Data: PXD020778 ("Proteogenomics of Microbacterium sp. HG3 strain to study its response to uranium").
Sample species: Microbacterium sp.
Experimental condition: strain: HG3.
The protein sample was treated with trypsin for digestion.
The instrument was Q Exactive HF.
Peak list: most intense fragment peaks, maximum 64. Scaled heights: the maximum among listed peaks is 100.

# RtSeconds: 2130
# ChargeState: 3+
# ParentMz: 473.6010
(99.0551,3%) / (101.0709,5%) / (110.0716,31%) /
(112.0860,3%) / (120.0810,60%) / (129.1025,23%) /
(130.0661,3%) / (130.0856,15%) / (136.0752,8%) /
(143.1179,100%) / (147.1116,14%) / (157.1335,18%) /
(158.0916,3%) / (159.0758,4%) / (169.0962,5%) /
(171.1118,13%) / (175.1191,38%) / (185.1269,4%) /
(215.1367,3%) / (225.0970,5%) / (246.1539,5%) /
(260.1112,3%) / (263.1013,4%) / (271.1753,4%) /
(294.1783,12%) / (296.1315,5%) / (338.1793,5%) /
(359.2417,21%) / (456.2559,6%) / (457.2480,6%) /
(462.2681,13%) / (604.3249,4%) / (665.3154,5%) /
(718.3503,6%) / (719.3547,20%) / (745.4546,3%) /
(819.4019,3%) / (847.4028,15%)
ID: GIASHHAGLLPAFK
Posterior probability: 90%
Modifications: none
Theoretical neutral mass: 1417.7830 Da
Explained intensity: 65%
Assigned peaks:
immonium H 110.0716
immonium F 120.0810
y(1)-H2O 129.1025
y(1)-NH3 130.0856
a(2) 143.1179
y(1) 147.1116
int IA-CO 157.1335
int AS 159.0758
int PA 169.0962
b(2) 171.1118
int IA 185.1269
int SH 225.0970
y(2) 294.1783
int ASH 296.1315
y(4) 462.2681
y(7) 745.4546